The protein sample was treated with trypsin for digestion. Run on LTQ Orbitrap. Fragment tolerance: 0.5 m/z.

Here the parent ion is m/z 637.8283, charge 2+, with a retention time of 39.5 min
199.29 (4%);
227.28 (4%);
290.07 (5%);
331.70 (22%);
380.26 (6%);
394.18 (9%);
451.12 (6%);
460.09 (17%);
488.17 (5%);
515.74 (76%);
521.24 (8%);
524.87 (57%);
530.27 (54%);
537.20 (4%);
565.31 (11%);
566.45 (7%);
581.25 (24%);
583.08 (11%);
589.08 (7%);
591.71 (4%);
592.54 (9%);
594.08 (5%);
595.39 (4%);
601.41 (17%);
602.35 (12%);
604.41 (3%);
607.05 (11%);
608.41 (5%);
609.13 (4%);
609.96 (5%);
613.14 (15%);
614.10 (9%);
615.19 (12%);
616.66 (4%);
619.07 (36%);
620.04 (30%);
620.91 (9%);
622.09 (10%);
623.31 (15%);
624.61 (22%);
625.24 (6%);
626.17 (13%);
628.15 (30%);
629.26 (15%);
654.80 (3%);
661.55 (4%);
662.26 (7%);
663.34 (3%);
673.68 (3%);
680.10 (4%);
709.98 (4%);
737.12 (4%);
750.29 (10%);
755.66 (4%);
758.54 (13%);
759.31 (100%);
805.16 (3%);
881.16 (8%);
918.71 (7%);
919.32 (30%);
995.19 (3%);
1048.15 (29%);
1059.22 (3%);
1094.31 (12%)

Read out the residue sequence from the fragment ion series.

The precursor's neutral mass is 1273.642 Da, given m/z 637.8283 and charge 2+.

y series, read from the C-terminus, beginning at water plus a proton (19.018):
y? 394.18: +375.16 = a stretch that the mass alone does not identify
y? 662.26: +268.08 = possibly H + M
y? 759.31: +97.05 = P
y? 919.32: +160.01 = C(+57.02)
y? 1048.15: +128.83 = E
MH+ minus the last y ion: 226.50 = possibly E + P, or L/I + L/I

b ladder (N-terminus first), start = proton (1.007):
b? 613.14: +612.13 = a stretch that the mass alone does not identify
b? 750.29: +137.15 = H
b? 881.16: +130.87 = M
b? 995.19: +114.03 = N
b? 1094.31: +99.12 = V
MH+ - H2O - last b ion: 162.33 = a stretch that the mass alone does not identify

So far the sequence reads [226.50]EC(cam)PHMNV[162.33], with masses in place of the unread parts.

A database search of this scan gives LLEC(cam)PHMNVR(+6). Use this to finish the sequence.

LL accounts for the 226.50 gap (calc. 226.168).
R(+6) accounts for the 162.33 gap (calc. 162.121).
Whole peptide: calculated 1273.637 Da, measured 1273.642.

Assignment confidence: high, 99%
Peaks accounted for: y5^2+ (331.70), y6^2+ (380.26), y3 (394.18), y7^2+ (460.09), a4 (488.17), y8^2+ or y4 (524.87), y9^2+ (581.25), b5 (613.14), y5 (662.26), y5 iso1 (663.34), b6 (750.29), y6 (759.31), b7 (881.16), y7 (919.32), b8 (995.19), y8 (1048.15), b9 (1094.31)